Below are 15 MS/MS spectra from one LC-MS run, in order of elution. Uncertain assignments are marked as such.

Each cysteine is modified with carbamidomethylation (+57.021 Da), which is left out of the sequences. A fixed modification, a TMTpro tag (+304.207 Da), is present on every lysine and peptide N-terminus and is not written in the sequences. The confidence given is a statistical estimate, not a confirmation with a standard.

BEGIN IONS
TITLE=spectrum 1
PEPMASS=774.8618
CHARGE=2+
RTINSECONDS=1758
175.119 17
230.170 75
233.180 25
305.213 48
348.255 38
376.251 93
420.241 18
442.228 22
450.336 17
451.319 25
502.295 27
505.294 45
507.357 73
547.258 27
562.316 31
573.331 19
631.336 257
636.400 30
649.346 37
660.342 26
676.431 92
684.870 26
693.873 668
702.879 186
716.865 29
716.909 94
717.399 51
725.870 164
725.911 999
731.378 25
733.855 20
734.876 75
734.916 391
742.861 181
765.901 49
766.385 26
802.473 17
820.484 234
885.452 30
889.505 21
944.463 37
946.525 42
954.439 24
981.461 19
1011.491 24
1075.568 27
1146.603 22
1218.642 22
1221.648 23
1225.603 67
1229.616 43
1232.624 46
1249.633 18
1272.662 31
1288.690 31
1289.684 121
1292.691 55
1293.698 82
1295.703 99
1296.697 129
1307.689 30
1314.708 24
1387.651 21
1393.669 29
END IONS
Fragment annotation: parent-CH4SO++ = 742.861; parent-H3PO4++ = 725.870; b1 = 376.251; whole tag = 305.213; a1 = 348.255; y11-CH4SO = 885.452; y7 = 547.258; b3-H3PO4 = 502.295; y8 = 660.342; y9 = 731.378; b4-H3PO4 = 573.331; y1 = 175.119
Rank 1: AGS[+79.9663]AM[+15.9949]AIGGGGGSR (90%)
Molecular formula: C52[13C]7H103N18[15N]2O24PS; Calculated mass: 1547.7088 Da; Explained intensity: 13%; Protein's organism: Homo sapiens; Measured neutral mass: 1547.709 Da

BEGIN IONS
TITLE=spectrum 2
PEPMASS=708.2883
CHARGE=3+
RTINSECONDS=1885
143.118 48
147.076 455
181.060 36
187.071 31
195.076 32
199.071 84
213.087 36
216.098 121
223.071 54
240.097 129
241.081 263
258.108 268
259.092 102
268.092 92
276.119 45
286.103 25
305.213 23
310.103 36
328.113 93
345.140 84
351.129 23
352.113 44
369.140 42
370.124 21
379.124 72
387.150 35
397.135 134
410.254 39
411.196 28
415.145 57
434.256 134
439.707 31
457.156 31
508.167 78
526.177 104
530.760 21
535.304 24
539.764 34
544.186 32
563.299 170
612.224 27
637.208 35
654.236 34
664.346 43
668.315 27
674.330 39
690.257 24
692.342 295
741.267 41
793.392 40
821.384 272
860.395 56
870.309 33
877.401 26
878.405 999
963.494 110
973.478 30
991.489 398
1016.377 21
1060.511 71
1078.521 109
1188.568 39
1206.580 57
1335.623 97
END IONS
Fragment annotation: b5 = 878.405; y1 = 147.076; b6 = 991.489; b3 = 692.342; b4 = 821.384; y2-H2O = 258.108; b2 = 563.299; b1 = 434.256; int(SQ) = 216.098; a6 = 963.494; b7 = 1078.521; y2-NH3 = 259.092; b9 = 1335.623; int(SQE) = 345.140; b7-H2O = 1060.511; b8 = 1206.580; b5-H2O = 860.395; y2 = 276.119; a3 = 664.346; a4 = 793.392; b8-H2O = 1188.568; b3-H2O = 674.330; y3-H2O = 387.150; int(EG) = 187.071; b6-H2O = 973.478; y6-H3PO4 = 690.257; a2 = 535.304; whole tag = 305.213
Rank 1: EEEEGISQESS[+79.9663]EEEQ (50%); alternatively EEEEGISQES[+79.9663]SEEEQ (50%)
Protein's organism: Homo sapiens; Measured neutral mass: 2121.843 Da

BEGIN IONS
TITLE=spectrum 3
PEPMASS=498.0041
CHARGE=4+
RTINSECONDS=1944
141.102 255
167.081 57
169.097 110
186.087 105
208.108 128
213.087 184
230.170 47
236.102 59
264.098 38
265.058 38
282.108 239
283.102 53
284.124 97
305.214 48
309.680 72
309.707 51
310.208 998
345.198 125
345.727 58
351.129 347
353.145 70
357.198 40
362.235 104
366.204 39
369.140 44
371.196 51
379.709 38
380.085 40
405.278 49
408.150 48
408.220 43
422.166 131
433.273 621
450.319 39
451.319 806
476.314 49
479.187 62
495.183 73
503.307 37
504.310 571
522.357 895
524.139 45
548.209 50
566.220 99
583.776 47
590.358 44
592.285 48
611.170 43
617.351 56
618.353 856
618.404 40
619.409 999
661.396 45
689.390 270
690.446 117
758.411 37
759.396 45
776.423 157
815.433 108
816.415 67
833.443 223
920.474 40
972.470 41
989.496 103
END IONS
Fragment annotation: y3 = 619.409; y3++ = 310.208; y2 = 522.357; b4 = 618.353; y1 = 451.319; b2 = 433.273; b3 = 504.310; b5 = 689.390; int(AP-CO) = 141.102; b7 = 833.443; int(PD) = 213.087; b6 = 776.423; y4 = 690.446; int(AP) = 169.097; b7-H2O = 815.433; int(AN) = 186.087; b1 = 362.235; b9-H3PO4 = 989.496; int(PDA) = 284.124; b7-NH3 = 816.415; y4++ = 345.727; a2 = 405.278; a3 = 476.314; whole tag = 305.214; a5 = 661.396; b6-NH3 = 759.396; a4 = 590.358; b8 = 920.474; int(S[+79.9663]PD) = 380.085; int(S[+79.9663]P) = 265.058; b6-H2O = 758.411
Rank 1: GAANASGSS[+79.9663]PDAPAK (98%)
Molecular formula: C68[13C]14H136N19[15N]4O31P; Calculated mass: 1987.9861 Da; Explained intensity: 77%; Protein's organism: Homo sapiens; Measured neutral mass: 1987.987 Da

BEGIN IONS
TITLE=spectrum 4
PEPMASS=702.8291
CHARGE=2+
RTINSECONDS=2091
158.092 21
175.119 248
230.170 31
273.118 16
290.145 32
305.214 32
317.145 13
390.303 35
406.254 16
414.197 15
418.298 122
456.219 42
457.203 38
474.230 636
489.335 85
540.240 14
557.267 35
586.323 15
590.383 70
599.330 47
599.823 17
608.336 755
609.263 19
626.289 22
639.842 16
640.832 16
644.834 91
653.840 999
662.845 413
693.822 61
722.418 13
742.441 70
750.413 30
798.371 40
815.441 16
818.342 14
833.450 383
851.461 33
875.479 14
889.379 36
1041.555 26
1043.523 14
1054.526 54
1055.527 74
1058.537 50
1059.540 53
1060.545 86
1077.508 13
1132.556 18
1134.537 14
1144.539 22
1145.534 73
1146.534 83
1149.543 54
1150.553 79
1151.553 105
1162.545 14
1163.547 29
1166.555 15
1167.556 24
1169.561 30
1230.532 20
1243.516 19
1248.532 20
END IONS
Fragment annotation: parent-H3PO4++ = 653.840; y4 = 474.230; b5-H3PO4 = 833.450; y1 = 175.119; b1 = 418.298; b2 = 489.335; b3 = 590.383; parent-H2O++ = 693.822; y4-H2O = 456.219; y4-NH3 = 457.203; y8-H3PO4 = 889.379; a1 = 390.303; y5-H3PO4 = 557.267; whole tag = 305.214; y2 = 290.145; b4 = 750.413; y1-NH3 = 158.092; b8 = 1230.532; b8-H3PO4 = 1132.556; y2-NH3 = 273.118; y7-H3PO4 = 818.342; a4 = 722.418
Rank 1: LATCT[+79.9663]PSDR (99%)
Molecular formula: C48[13C]7H95N14[15N]2O22PS; Calculated mass: 1403.6441 Da; Explained intensity: 53%; Protein's organism: Homo sapiens; Measured neutral mass: 1403.644 Da

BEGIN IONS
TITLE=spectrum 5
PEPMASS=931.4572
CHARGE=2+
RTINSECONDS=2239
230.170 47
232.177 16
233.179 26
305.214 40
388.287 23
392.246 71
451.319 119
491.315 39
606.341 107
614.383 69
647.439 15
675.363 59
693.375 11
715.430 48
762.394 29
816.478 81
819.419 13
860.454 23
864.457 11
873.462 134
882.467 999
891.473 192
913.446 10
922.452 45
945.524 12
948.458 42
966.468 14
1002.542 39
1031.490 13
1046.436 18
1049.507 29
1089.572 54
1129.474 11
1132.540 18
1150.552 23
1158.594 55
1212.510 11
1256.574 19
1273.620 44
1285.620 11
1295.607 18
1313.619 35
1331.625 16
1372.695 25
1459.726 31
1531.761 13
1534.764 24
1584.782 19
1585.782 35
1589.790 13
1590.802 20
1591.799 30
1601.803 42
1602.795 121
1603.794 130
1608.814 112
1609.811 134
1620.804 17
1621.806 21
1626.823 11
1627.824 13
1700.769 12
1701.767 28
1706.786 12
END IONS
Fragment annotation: parent-H3PO4++ = 882.467; y1 = 451.319; b3 = 606.341; y4 = 816.478; b1 = 392.246; y2 = 614.383; b4-H3PO4 = 675.363; y8-H3PO4 = 1158.594; y7 = 1089.572; y3 = 715.430; parent-H2O++ = 922.452; y9-H3PO4 = 1273.620; b7-H3PO4 = 948.458; whole tag = 305.214; b2 = 491.315; y6 = 1002.542; b10-H3PO4 = 1313.619; b5-H3PO4 = 762.394; b8-H3PO4 = 1049.507; y10-H3PO4 = 1372.695; b9-H3PO4 = 1150.552; y8 = 1256.574; b7 = 1046.436; b6-H3PO4 = 819.419; y5 = 945.524; b8-H2O = 1129.474
Rank 1: SVDS[+79.9663]SGETTYK (70%); alternatively SVDSS[+79.9663]GETTYK (25%)
Protein's organism: Homo sapiens; Measured neutral mass: 1860.900 Da

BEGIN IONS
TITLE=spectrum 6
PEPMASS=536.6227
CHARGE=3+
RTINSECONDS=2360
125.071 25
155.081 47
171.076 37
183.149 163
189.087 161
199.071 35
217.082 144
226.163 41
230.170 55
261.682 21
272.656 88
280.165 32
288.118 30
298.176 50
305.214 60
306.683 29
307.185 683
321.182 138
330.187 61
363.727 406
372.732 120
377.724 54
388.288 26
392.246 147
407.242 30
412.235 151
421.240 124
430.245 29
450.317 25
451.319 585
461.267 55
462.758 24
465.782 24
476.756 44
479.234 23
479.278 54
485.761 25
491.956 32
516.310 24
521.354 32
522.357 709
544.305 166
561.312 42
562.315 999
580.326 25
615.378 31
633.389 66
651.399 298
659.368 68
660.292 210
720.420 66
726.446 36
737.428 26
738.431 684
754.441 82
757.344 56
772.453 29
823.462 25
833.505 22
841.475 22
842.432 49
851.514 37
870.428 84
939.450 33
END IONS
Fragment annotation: b3-H3PO4 = 562.315; y2 = 522.357; y4 = 738.431; y1 = 451.319; y3 = 651.399; b3 = 660.292; int(SE-CO) = 189.087; b1 = 392.246; int(SE) = 217.082; b5 = 870.428; b4-H3PO4 = 659.368; y3-H2O = 633.389; y4-H2O = 720.420; whole tag = 305.214; b4 = 757.344; b2-H2O = 461.267; b2 = 479.278; int(PLS) = 298.176; a5 = 842.432; y1++ = 226.163; y5 = 851.514; int(SE-H2O) = 199.071; b6-H2O = 939.450; int(PLS-H2O) = 280.165; int(SEA) = 288.118; b5-H3PO4 = 772.453; y7-H3PO4++ = 516.310; y6-H2O++ = 465.782; y5-H2O = 833.505; y2++ = 261.682
Rank 1: SST[+79.9663]PLSEAK (98%)
Molecular formula: C54[13C]14H117N12[15N]4O25P; Calculated mass: 1606.8464 Da; Explained intensity: 62%; Protein's organism: Homo sapiens; Measured neutral mass: 1606.846 Da

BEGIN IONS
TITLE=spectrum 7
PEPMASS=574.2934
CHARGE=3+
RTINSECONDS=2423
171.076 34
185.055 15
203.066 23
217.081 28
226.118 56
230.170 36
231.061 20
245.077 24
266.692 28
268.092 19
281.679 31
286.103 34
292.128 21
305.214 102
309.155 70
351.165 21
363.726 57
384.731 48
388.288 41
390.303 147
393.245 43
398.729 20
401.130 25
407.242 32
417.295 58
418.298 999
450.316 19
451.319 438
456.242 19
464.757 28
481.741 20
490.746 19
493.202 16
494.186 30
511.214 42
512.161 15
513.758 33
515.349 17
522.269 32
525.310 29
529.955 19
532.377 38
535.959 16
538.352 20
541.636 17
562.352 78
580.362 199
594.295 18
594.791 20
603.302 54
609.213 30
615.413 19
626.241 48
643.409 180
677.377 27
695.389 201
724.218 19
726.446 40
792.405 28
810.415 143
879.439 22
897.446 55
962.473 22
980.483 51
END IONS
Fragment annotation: b1 = 418.298; y1 = 451.319; y3 = 695.389; y2 = 580.362; b3 = 643.409; a1 = 390.303; y4 = 810.415; whole tag = 305.214; y2-H2O = 562.352; int(PQ) = 226.118; y5 = 897.446; y8-H3PO4++ = 603.302; y6-H3PO4 = 980.483; b4-H3PO4 = 726.446; y2-H2O++ = 281.679; y4-H2O = 792.405; int(DE-CO) = 217.081; y3-H2O = 677.377; int(DE) = 245.077; int(SD) = 203.066; y5-H2O = 879.439; int(DD) = 231.061; y6-H3PO4++ = 490.746; a3 = 615.413; int(PQT[+79.9663]SDD) = 724.218; b2 = 515.349; parent-H3PO4+++ = 541.636; int(SD-H2O) = 185.055
Rank 1: LPQT[+79.9663]SDDEK (90%); alternatively LPQTS[+79.9663]DDEK (5%)
Molecular formula: C58[13C]14H120N13[15N]4O28P; Calculated mass: 1719.8577 Da; Explained intensity: 74%; Protein's organism: Homo sapiens; Measured neutral mass: 1719.858 Da

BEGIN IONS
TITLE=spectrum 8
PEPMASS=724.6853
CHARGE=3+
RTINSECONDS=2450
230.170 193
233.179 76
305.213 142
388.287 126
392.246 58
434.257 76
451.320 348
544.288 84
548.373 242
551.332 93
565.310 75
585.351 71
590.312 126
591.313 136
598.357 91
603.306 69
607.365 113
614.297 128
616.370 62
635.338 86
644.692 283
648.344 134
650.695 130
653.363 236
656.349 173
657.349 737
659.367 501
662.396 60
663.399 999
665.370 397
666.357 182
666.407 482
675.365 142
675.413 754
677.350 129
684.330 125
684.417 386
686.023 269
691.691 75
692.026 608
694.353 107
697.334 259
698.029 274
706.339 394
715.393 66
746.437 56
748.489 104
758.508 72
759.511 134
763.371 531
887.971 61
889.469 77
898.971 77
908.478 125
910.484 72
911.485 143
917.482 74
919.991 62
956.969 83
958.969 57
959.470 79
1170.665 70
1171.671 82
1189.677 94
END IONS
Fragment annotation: y3 = 663.399; parent-H3PO4+++ = 692.026; b5-H3PO4 = 763.371; b10-H3PO4++ = 706.339; y1 = 451.320; a4 = 666.357; y8++ = 656.349; whole tag = 305.213; b8++ = 614.297; y8-H3PO4++ = 607.365; b4 = 694.353; b8-H3PO4++ = 565.310; b1 = 392.246; y4-H3PO4 = 746.437
Rank 1: SGMNS[+79.9663]PLRTT[+79.9663]PDK (90%); alternatively SGMNS[+79.9663]PLRT[+79.9663]TPDK (5%)
Molecular formula: C73[13C]14H150N20[15N]4O33P2S; Calculated mass: 2171.0344 Da; Explained intensity: 32%; Protein's organism: Homo sapiens; Measured neutral mass: 2171.034 Da

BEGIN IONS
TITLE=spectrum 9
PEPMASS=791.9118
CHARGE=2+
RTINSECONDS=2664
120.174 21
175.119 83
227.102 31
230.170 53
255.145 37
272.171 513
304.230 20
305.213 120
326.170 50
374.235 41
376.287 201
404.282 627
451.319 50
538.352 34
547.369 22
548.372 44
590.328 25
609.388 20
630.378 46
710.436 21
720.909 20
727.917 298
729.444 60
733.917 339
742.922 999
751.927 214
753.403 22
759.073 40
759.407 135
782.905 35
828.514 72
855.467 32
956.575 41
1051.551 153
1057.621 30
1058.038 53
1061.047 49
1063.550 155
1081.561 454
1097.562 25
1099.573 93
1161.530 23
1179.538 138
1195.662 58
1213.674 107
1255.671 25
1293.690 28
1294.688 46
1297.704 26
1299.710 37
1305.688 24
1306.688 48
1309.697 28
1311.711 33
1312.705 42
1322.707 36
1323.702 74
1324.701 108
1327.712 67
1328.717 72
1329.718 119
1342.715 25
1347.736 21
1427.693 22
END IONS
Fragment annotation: parent-H3PO4++ = 742.922; b1 = 404.282; y2 = 272.171; y10-H3PO4 = 1081.561; a1 = 376.287; y10 = 1179.538; whole tag = 305.213; b9-H3PO4 = 1213.674; y1 = 175.119; b5 = 828.514; b4 = 729.444; int(PEV) = 326.170; b3 = 630.378; b6 = 956.575; y2-NH3 = 255.145; parent-H2O++ = 782.905; y8-H3PO4 = 855.467; int(PE) = 227.102; b7 = 1057.621; y10-H2O = 1161.530
Rank 1: VPEVVQTSS[+79.9663]PR (90%); alternatively VPEVVQTS[+79.9663]SPR (5%)
Molecular formula: C59[13C]7H113N16[15N]2O24P; Calculated mass: 1581.8088 Da; Explained intensity: 56%; Protein's organism: Homo sapiens; Measured neutral mass: 1581.809 Da

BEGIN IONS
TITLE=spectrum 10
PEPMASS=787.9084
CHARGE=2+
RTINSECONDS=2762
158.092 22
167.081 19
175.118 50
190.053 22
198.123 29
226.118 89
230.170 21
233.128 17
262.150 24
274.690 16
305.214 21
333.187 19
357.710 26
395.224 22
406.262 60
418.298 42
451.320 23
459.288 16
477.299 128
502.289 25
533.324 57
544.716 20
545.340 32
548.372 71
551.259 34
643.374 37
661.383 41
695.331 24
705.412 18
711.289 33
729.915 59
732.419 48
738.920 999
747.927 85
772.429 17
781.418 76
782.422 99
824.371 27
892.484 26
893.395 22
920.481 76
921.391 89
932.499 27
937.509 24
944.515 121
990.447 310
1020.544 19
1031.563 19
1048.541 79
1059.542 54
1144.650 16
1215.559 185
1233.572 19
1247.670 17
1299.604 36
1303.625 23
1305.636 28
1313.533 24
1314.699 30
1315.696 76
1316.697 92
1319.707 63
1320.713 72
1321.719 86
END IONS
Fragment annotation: parent-H3PO4++ = 738.920; y10-H3PO4 = 944.515; b2 = 533.324; y11-H3PO4 = 1059.542; y1 = 175.118; b1 = 418.298; y5 = 545.340; b7-H3PO4 = 932.499; y2 = 262.150; y1-NH3 = 158.092; whole tag = 305.214; b8-H3PO4 = 1031.563; y3 = 333.187; b4 = 705.412; y8-H3PO4 = 772.429; b9-H3PO4 = 1144.650
Rank 1: IDATS[+79.9663]ASVLASR (55%); alternatively IDATSAS[+79.9663]VLASR (40%)
Protein's organism: Homo sapiens; Measured neutral mass: 1573.802 Da

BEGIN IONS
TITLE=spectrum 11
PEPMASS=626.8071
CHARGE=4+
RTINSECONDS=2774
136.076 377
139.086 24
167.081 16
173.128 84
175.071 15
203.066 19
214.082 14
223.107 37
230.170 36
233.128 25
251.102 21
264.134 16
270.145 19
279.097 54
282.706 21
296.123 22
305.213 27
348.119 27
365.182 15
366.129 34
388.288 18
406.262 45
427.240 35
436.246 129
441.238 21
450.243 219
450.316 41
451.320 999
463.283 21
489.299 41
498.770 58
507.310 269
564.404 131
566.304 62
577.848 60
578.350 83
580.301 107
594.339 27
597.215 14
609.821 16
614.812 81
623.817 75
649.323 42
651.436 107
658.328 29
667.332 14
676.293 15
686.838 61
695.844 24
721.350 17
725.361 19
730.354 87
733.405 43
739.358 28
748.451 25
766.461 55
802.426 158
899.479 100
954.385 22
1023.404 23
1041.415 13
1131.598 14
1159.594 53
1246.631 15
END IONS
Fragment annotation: y1 = 451.320; imm. Y = 136.076; b2 = 507.310; b5-H3PO4 = 802.426; y2 = 564.404; y3 = 651.436; b6-H3PO4 = 899.479; y4 = 766.461; int(YD) = 279.097; b8-H3PO4 = 1159.594; b1 = 406.262; b4 = 733.405; b2-H2O = 489.299; int(YS-CO) = 223.107; int(SYD) = 366.129; whole tag = 305.213; int(SYD-H2O) = 348.119; y4-H2O = 748.451; y2++ = 282.706; int(YS) = 251.102; int(DS) = 203.066; int(SS) = 175.071; b9-H3PO4 = 1246.631
Rank 1: TTPES[+79.9663]PPYSSGSYDSIK (99%)
Molecular formula: C95[13C]14H169N20[15N]4O40P; Calculated mass: 2503.2017 Da; Explained intensity: 61%; Protein's organism: Homo sapiens; Measured neutral mass: 2503.199 Da

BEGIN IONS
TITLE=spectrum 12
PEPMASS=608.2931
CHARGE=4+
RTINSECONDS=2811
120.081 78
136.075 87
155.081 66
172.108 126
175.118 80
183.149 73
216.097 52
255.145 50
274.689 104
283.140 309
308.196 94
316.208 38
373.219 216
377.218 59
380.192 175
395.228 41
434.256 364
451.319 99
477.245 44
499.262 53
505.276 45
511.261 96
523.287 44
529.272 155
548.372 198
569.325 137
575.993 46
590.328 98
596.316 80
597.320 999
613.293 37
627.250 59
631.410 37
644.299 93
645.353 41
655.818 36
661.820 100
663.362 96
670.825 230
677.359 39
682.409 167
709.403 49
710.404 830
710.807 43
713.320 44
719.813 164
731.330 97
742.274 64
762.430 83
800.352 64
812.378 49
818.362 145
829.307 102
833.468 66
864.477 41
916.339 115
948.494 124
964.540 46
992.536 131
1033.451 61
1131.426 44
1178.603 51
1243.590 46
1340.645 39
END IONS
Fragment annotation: b2 = 597.320; b3 = 710.404; b1 = 434.256; int(PGQ) = 283.140; y13-H3PO4++ = 670.825; y3 = 373.219; int(PGQP) = 380.192; a3 = 682.409; y13++ = 719.813; y5-H3PO4 = 529.272; y8-H3PO4 = 818.362; a2 = 569.325; b6 = 992.536; y8 = 916.339; y7 = 829.307; int(PGQPPL) = 590.328; y7-H3PO4 = 731.330; int(PPL) = 308.196; y6-H3PO4 = 644.299; imm. Y = 136.075; y1 = 175.118; int(PG) = 155.081; y6 = 742.274; y10-H3PO4 = 1033.451; y5 = 627.250; int(SQ) = 216.097; a6 = 964.540; y12-H3PO4 = 1243.590; int(PPLSQ) = 523.287; int(PGQPP) = 477.245; y10 = 1131.426; y13-H2O++ = 710.807; int(PPLS) = 395.228; b5 = 864.477; y13-H3PO4 = 1340.645
Rank 1: EYIPGQPPLSQSSDSS[+79.9663]PTR (80%); alternatively EYIPGQPPLSQSSDS[+79.9663]SPTR (15%)
Protein's organism: Homo sapiens; Measured neutral mass: 2429.143 Da

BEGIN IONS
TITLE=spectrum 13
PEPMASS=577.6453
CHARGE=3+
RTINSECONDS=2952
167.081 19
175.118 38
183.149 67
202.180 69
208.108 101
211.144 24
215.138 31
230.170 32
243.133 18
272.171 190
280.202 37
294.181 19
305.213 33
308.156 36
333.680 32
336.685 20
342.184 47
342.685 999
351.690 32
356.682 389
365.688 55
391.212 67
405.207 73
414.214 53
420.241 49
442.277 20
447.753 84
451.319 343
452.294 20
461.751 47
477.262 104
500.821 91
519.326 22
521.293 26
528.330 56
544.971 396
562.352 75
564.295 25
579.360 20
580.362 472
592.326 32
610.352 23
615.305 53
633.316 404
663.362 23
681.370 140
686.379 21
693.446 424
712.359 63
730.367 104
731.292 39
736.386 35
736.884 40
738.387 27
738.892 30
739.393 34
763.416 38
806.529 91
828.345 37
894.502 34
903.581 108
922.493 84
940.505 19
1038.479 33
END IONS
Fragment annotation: y2 = 580.362; y3 = 693.446; b4-H3PO4 = 633.316; y1 = 451.319; y5 = 903.581; b5-H3PO4 = 730.367; b2 = 477.262; y6++ = 500.821; y4 = 806.529; y2-H2O = 562.352; b1 = 420.241; b4 = 731.292; b5 = 828.345; whole tag = 305.213; b7 = 1038.479; b3 = 564.295; y5++ = 452.294; b7-H3PO4 = 940.505
Rank 1: DGSS[+79.9663]PPLLEK (95%)
Molecular formula: C61[13C]14H126N13[15N]4O26P; Calculated mass: 1729.9149 Da; Explained intensity: 39%; Protein's organism: Homo sapiens; Measured neutral mass: 1729.914 Da

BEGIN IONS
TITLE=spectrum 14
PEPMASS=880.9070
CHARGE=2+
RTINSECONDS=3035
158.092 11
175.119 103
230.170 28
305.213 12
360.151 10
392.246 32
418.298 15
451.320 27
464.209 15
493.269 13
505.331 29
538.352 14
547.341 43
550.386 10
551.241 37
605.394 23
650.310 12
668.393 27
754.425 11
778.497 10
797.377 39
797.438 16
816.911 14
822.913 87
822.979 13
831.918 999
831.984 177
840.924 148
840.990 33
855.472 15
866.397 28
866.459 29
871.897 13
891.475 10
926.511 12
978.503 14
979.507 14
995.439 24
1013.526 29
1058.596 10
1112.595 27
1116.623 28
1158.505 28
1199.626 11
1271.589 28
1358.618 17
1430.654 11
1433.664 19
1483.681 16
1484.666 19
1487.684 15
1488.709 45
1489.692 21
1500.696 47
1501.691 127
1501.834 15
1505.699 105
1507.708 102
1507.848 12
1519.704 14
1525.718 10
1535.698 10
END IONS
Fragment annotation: parent-H3PO4++ = 831.918; y1 = 175.119; b11-H3PO4 = 1488.709; y7 = 797.377; y5 = 551.241; b1 = 392.246; b2 = 505.331; b6-H3PO4 = 1013.526; b5-H3PO4 = 866.459; y10-H3PO4 = 1158.505; y8-H3PO4 = 866.397; y11-H3PO4 = 1271.589; b3 = 668.393; b7-H3PO4 = 1112.595; y9-H3PO4 = 995.439; b4 = 797.438; y4 = 464.209; parent-H2O++ = 871.897; whole tag = 305.213; y6 = 650.310; y1-NH3 = 158.092; b8-H3PO4 = 1199.626; y3-NH3 = 360.151
Rank 1: SLYES[+79.9663]FVSSSDR (99%)
Molecular formula: C67[13C]7H115N16[15N]2O29P; Calculated mass: 1759.7991 Da; Explained intensity: 55%; Protein's organism: Homo sapiens; Measured neutral mass: 1759.799 Da

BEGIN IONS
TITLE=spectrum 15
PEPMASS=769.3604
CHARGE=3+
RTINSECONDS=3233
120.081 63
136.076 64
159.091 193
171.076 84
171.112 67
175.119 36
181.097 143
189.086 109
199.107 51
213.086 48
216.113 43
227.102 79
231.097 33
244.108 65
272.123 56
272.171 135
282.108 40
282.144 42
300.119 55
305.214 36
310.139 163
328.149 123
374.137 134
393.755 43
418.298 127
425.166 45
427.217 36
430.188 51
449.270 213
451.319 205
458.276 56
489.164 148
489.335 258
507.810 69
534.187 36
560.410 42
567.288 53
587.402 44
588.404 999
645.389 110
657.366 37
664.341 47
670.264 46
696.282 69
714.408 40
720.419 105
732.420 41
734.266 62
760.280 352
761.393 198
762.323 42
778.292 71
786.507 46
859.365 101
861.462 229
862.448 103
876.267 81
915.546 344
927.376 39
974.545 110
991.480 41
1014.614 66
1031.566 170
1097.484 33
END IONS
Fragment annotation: b3 = 588.404; b6 = 915.546; b2 = 489.335; int(PTE-H2O) = 310.139; int(PEM[+15.9949]D) = 489.164; int(PEM[+15.9949]) = 374.137; b1 = 418.298; int(PTE) = 328.149; y2-H3PO4 = 189.086; y7 = 876.267; y7-H3PO4 = 778.292; b7 = 1014.614; b5 = 786.507; a3 = 560.410; whole tag = 305.214; int(VPTE) = 427.217
Rank 1: LAVPTEVSTEVPEM[+15.9949]DTS[+79.9663]T (45%); alternatively LAVPTEVSTEVPEM[+15.9949]DT[+79.9663]ST (25%); alternatively LAVPTEVSTEVPEM[+15.9949]DTST[+79.9663] (10%); alternatively LAVPTEVS[+79.9663]TEVPEM[+15.9949]DTST (5%)
Protein's organism: Homo sapiens; Measured neutral mass: 2305.059 Da

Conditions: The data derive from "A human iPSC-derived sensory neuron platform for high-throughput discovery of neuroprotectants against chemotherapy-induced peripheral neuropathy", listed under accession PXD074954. The sample material stems from Homo sapiens. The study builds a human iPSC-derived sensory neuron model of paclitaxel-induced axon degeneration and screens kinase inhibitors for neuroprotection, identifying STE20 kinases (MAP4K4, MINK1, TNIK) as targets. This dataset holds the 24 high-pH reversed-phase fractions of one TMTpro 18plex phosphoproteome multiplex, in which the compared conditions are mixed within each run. Sample conditions: run type: fraction series; extract: Fe-NTA phosphopeptide enrichment; fraction: 4. The enzyme used for digestion was trypsin. Fragmentation was carried out by HCD, with Orbitrap Ascend as the instrument.